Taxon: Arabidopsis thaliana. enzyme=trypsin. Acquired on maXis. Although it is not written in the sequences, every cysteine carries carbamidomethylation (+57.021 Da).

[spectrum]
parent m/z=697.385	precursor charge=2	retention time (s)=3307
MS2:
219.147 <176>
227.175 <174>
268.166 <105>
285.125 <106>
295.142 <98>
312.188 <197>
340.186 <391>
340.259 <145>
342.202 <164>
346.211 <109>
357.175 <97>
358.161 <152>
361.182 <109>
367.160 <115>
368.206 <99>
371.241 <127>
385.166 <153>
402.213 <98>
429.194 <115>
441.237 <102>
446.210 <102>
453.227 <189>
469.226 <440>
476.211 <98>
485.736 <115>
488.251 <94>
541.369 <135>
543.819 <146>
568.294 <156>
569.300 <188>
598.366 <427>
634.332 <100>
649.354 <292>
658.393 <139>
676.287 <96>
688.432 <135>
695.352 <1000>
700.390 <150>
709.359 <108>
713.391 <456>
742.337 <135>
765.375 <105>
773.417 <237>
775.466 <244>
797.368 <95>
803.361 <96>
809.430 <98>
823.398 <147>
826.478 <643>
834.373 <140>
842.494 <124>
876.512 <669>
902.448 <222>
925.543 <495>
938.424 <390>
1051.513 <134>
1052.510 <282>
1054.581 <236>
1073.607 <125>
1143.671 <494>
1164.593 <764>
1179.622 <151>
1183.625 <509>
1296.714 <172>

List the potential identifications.
* PIEEVIDAGVVPR	confident

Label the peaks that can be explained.
371.241 [y3] | 598.366 [y6] | 713.391 [y7] | 826.478 [y8] | 925.543 [y9] | 1054.581 [y10] | 1183.625 [y11] | 1296.714 [y12] | 340.186 [b3] | 469.226 [b4] | 568.294 [b5] | 312.188 [a3] | 342.202 [int(EVI)] | 357.175 [int(IDAG)] | 358.161 [int(EEV)]

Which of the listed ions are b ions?
b3, b4 and b5.

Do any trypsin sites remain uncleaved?
None present.

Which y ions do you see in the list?
y3, y6, y7, y8, y9, y10, y11 and y12.

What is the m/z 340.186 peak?
You are looking at b3 at m/z 340.186, which corresponds to the first 3 residues (PIE), charge 1+.